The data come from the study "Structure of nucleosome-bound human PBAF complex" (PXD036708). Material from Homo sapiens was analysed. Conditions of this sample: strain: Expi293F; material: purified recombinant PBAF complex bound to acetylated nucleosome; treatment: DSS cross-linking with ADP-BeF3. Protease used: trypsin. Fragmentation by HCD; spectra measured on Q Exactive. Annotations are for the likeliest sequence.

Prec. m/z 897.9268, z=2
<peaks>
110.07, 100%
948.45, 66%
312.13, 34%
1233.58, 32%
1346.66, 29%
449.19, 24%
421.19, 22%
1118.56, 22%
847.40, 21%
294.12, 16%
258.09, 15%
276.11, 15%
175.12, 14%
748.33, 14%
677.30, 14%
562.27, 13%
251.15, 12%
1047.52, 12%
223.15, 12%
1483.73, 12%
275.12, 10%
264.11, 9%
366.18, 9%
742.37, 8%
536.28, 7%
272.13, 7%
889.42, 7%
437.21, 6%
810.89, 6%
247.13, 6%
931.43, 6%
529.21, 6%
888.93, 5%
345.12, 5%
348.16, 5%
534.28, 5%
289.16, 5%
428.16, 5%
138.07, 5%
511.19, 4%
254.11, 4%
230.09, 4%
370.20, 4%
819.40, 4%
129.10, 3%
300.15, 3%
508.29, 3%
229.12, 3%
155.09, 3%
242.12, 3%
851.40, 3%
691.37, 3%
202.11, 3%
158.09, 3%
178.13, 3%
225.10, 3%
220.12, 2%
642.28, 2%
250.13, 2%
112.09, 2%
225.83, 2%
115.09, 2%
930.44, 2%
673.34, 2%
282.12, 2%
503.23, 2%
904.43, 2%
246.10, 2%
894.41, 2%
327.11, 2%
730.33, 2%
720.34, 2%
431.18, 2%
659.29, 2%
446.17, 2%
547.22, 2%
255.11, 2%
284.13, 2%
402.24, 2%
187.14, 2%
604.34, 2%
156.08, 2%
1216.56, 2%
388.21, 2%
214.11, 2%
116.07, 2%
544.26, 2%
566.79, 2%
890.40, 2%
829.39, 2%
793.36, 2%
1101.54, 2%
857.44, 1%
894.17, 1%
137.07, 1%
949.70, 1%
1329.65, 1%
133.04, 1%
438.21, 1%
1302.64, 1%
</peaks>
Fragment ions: 175.12 is y1; 289.16 is y2; 402.24 is y3; 604.34 is y5; 691.37 is y6; 851.40 is y7; 948.45 is y8; 1047.52 is y9; 1118.56 is y10; 1233.58 is y11; 1346.66 is y12; 1483.73 is y13; 742.37 is y13(2+); 810.89 is y14(2+); 312.13 is b3; 449.19 is b4; 562.27 is b5; 677.30 is b6; 748.33 is b7; 847.40 is b8; 158.09 is y1-17; 272.13 is y2-17; 930.44 is y8-18; 931.43 is y8-17; 1101.54 is y10-17; 1216.56 is y11-17; 1329.65 is y12-17; 294.12 is b3-18; 431.18 is b4-18; 544.26 is b5-18; 659.29 is b6-18; 730.33 is b7-18; 829.39 is b8-18; 284.13 is a3; 421.19 is a4; 534.28 is a5; 720.34 is a7; 888.93 is precursor-18(2+); 889.42 is precursor-17(2+); 223.15 is internal-HL-28; 225.10 is internal-SH; 229.12 is internal-LD; 230.09 is internal-PC(+57.02)-28; 247.13 is internal-HH-28; 251.15 is internal-HL; 258.09 is internal-PC(+57.02); 275.12 is internal-HH; 300.15 is internal-LDA; 327.11 is internal-PC(+57.02)S-18; 345.12 is internal-PC(+57.02)S; 366.18 is internal-HLD; 388.21 is internal-HHL; 437.21 is internal-HLDA; 446.17 is internal-PC(+57.02)ST; 547.22 is internal-PC(+57.02)STT; 110.07 is imm. H; 112.09 is imm. R-17; 133.04 is imm. C(cam)
Peptide: SSHHLDAVPC(+57.02)STTINR
Chance of being right: 0.99
Next best: none in contention
Modified residues: carbamidomethylation on C10 | Monoisotopic mass: 1793.8479 Da | Mass error: -4.9 ppm | Explained intensity: 82% | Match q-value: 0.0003 | Species: Homo sapiens | Neutral mass: 1793.839 Da | Specificity: one end was not made by the enzyme